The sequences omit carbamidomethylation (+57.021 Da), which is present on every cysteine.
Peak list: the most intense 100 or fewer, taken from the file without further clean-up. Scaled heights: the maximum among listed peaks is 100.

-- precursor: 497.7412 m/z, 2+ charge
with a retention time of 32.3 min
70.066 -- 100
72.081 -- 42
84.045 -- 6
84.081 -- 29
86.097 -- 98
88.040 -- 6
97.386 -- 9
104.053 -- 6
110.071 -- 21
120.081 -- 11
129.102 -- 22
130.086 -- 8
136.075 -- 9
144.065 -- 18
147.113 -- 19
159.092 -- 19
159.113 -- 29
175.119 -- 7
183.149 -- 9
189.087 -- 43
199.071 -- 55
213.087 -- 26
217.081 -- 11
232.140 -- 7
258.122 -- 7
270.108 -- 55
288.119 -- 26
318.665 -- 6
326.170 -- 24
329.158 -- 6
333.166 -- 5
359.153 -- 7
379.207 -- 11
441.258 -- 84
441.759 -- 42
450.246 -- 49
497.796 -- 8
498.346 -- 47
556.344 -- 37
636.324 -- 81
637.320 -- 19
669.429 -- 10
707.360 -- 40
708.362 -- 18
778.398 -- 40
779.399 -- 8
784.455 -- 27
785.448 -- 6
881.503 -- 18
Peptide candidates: {"DTAAWAFGR": "99%"}
PTMs: none; Molecular formula: C45H63N13O13; Monoisotopic mass: 993.4668 Da; Error: +1.0 ppm; Share of listed intensity explained: 40%; Cleavages seen: 7 of 8; Observed mass: 993.468 Da
Fragment annotation:
88.040 → a1+
120.081 → Imm-F
159.092 → Imm-W
175.119 → y1+
189.087 → a2+
199.071 → b2-H2O+
217.081 → b2+
232.140 → y2+
258.122 → internal AW
270.108 → b3-H2O+
288.119 → b3+
318.665 → y5++
329.158 → internal AAW
359.153 → b4+
379.207 → y3+
450.246 → y4+
636.324 → y5+
707.360 → y6+
708.362 → y6+ 13C
778.398 → y7+
779.399 → y7+ 13C
Probably co-isolated: LPDLPQAIK, 2+, precursor 497.80. Ions: y1+ 147.113, b3+ 326.170, y5+ 556.344, y6+ 669.429, y7+ 784.455, y8+ 881.503

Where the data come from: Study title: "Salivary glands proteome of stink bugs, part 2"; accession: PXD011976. This sample is of Nezara viridula origin. Experimental condition: material: salivary glands; sex and stage: mature female; extract: soluble protein extract, trypsin digest. Proteins were proteolysed with trypsin. Source instrument: Q Exactive Plus.